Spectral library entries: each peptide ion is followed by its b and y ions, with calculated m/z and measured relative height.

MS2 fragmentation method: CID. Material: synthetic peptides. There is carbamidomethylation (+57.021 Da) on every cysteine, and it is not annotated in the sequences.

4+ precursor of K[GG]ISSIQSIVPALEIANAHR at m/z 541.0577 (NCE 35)
175.12 1 y1
265.65 1 b4++
270.81 1 y7+++
284.65 2 y5++
308.51 15 y8+++
312.18 2 y2
322.19 8 b5++
341.19 2 y6++
356.23 8 b2
364.54 12 y10+++
383.21 3 y3
386.22 28 b6++
397.56 6 y11+++
405.71 3 y7++
429.74 11 b7++
435.25 5 y12+++
443.26 2 b3
462.26 3 y8++
464.26 25 y13+++
486.28 17 b8++
497.26 7 y4
497.78 4 y9++
506.95 92 y14+++
530.29 12 b4
546.30 30 y10++
568.30 8 y5
595.84 77 y11++
602.67 8 y17+++
619.86 2 b11++
640.36 3 y18+++
643.38 54 b5
652.38 66 y12++
663.04 3 b18+++
681.38 6 y6
695.89 100 y13++
740.92 1 b13++
759.92 26 y14++
771.44 8 b6
810.42 3 y7
858.47 3 b7
923.51 2 y8
971.55 2 b8

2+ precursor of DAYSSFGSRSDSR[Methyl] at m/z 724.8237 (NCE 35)
276.17 51 y2
350.13 1 b3
478.23 1 y4
506.74 1 y9++
550.26 1 y10++
631.79 3 y11++
667.31 44 y12++
971.42 2 b9
1058.45 11 b10
1173.48 100 b11
1260.51 2 b12

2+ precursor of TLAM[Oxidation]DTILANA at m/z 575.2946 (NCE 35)
204.10 17 y2
215.14 4 b2
275.14 14 y3
286.18 3 b3
388.22 28 y4
433.21 16 b4
501.30 100 y5
548.24 11 b5
602.35 2 y6
649.29 8 b6
717.38 2 y7
762.37 51 b7
864.41 1 y8
875.45 48 b8
935.45 2 y9
946.49 53 b9